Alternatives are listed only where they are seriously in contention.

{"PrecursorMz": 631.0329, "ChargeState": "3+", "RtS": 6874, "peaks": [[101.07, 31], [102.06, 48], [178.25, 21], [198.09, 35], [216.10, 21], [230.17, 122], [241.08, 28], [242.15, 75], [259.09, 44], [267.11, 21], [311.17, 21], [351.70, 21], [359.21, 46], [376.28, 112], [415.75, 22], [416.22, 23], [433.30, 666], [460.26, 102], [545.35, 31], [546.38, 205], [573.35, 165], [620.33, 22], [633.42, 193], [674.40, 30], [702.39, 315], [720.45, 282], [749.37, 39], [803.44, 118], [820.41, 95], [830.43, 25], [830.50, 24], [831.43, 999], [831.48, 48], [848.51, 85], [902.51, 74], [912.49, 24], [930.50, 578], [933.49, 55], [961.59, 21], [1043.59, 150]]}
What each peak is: 376.28 = y1, 433.30 = y2, 546.38 = y3, 633.42 = y4, 720.45 = y5, 848.51 = y6, 961.59 = y7, 359.21 = b1, 460.26 = b2, 573.35 = b3, 702.39 = b4, 831.43 = b5, 930.50 = b6, 1043.59 = b7, 830.50 = y6-H2O, 831.48 = y6-NH3, 415.75 = y6-H2O++, 912.49 = b6-H2O, 545.35 = a3, 674.40 = a4, 803.44 = a5, 902.51 = a6, 198.09 = int. QS-H2O, 216.10 = int. QS, 241.08 = int. EE-H2O, 242.15 = int. LQ, 259.09 = int. EE, 101.07 = immonium Q, 102.06 = immonium E, 230.17 = whole tag
First choice: (tmt)-ETIEEVLQSSLGK(tmt) (very strong, 99%)
Modifications: a TMT 6/10/11-plex tag on the N-terminus and a TMT 6/10/11-plex tag on K13 | Error: +2.8 ppm | Share of listed intensity explained: 93% | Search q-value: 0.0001 | Organism: Desulfitobacterium hafniense

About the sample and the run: The sample material stems from Desulfitobacterium hafniense DCB-2. Cell pellets sonicated, SDS-solubilised, FASP digestion with Lys-C/trypsin, TMT10plex labelling, pooled, OFF-Gel fractionation into 12 fractions; nano RP C18 LC on Orbitrap Fusion Lumos, top-speed DDA with HCD. Sample conditions: strain: DCB-2; material: cells; extract: OFF-Gel peptide fraction; fraction: 01. Peptides were produced with trypsin as the protease. MS instrument: Orbitrap Fusion Lumos | fragmentation: HCD.